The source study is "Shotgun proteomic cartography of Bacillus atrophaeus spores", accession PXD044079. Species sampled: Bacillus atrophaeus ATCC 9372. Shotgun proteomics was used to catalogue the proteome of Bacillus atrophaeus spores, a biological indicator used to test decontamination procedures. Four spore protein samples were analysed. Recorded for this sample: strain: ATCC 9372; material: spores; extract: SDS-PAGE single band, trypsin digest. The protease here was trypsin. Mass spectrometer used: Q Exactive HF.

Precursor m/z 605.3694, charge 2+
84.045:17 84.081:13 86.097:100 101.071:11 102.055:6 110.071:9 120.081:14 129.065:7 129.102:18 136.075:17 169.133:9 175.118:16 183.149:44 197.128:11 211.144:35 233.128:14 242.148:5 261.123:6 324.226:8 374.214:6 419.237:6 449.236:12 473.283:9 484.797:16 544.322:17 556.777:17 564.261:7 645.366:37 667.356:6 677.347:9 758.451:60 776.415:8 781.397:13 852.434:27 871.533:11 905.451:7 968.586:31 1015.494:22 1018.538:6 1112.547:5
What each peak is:
y1+ 175.118
y3+ 374.214
y4+ 473.283
y5+ 544.322
y6+ 645.366
y7+ 758.451
y8+ 871.533
y9+ 968.586
y9++ 484.797
b2+ 129.065
b3+ 242.148
a2+ 101.071
int(IP-CO) 183.149
int(IP) 211.144
int(IPI) 324.226
immonium Q-NH3 84.045
immonium L/I 86.097
Peptide: AGIPIITAVAQR (prob. 0.99)
Modifications: none
Chemical formula: C54H96N16O15
Cleavages seen: 9 of 11
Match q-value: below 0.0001
Protein: tetrahydrofolate synthase (BATR1942_11805, A0ABM5LZM0)
Residues the ladder does not order: A1-G2, A10-Q11
Likely also present: VPYANFTPFR/2 at m/z 606.31, with b2+ 197.128, y3+ 419.237, y5+ 667.356, y6+ 781.397, y7+ 852.434, y8+ 1015.494, y9+ 1112.547